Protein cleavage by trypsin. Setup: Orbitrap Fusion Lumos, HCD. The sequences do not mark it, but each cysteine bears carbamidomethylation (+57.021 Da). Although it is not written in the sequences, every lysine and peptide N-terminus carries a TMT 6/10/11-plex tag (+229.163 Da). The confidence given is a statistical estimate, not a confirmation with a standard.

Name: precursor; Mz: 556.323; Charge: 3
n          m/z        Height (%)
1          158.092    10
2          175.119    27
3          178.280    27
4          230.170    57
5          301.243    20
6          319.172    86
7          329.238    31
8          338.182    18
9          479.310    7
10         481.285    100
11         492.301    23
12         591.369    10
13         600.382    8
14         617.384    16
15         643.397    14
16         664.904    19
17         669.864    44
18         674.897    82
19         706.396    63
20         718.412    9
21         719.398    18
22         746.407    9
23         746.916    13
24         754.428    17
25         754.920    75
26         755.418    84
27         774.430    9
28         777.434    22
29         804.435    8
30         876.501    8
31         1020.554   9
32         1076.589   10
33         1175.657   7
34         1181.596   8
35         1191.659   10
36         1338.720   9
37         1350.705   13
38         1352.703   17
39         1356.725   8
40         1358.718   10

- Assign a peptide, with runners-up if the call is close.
  #1 VYVDAVKDSGR: high

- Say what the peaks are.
  175.119 → y1
319.172 → y3
481.285 → y7++
1076.589 → y8
1175.657 → y9
1338.720 → y10
669.864 → y10++
329.238 → b1
492.301 → b2
591.369 → b3
706.396 → b4
777.434 → b5
876.501 → b6
617.384 → b7++
674.897 → b8++
718.412 → b9++
746.916 → b10++
158.092 → y1-NH3
774.430 → y5-NH3
301.243 → a1
643.397 → int. DAVK
230.170 → whole tag

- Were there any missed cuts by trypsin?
  1 missed, following K7.

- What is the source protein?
  Apolipoprotein A-I (APOA1, P02648, Canis lupus), residues 40 to 50.

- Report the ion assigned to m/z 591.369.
  mz=591.369; ion=b3; description=the first 3 residues (VYV), charge 1+

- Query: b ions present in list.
  b1, b2, b3, b4, b5, b6, b7, b8, b9 and b10.